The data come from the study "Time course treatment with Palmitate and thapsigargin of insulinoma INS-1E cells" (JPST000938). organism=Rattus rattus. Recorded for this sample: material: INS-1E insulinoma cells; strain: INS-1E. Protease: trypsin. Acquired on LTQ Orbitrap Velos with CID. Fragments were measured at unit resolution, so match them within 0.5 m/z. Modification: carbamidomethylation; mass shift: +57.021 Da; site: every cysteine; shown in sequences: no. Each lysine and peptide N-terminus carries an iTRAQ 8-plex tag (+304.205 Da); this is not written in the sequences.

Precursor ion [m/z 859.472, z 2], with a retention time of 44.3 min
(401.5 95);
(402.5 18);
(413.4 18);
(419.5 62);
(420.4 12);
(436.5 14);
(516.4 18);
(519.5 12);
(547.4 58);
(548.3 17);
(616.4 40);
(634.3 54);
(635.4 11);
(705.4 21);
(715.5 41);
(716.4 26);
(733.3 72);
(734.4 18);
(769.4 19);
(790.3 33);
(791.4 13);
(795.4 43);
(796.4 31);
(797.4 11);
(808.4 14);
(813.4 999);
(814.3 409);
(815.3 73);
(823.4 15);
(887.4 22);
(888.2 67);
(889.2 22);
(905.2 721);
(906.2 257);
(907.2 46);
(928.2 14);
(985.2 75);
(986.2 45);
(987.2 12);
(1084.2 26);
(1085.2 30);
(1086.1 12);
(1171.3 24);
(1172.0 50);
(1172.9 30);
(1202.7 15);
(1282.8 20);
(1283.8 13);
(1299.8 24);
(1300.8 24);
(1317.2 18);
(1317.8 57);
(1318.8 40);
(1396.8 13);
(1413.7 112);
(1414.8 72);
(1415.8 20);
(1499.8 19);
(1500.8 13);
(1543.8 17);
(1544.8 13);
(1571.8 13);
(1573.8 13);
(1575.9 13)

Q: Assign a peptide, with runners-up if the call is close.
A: NQSVGDPTVDLIR
Match probability: 99%

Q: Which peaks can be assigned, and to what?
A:
* 813.4 = y7
* 905.2 = b6
* 814.3 = y7 iso1
* 906.2 = b6 iso1
* 1413.7 = b11-NH3
* 401.5 = y3
* 733.3 = b4
* 1414.8 = b11-NH3 iso1
* 419.5 = b1
* 547.4 = b2
* 1317.8 = b10
* 634.3 = b3
* 795.4 = y7-H2O
* 715.5 = b4-H2O
* 1318.8 = b10 iso1
* 616.4 = b3-H2O
* 790.3 = b5
* 887.4 = b6-H2O
* 705.4 = a4
* 402.5 = y3 iso1
* 734.4 = b4 iso1
* 548.3 = b2 iso1
* 791.4 = b5 iso1
* 420.4 = b1 iso1
* 635.4 = b3 iso1

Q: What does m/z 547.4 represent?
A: The peak at m/z 547.4 is assigned to b2, which represents the first 2 residues (NQ), charge 1+.

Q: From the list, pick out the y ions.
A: y3 and y7.

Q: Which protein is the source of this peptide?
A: Lysosome membrane protein 2 (Scarb2, P27615, Rattus norvegicus), residues 122 to 134.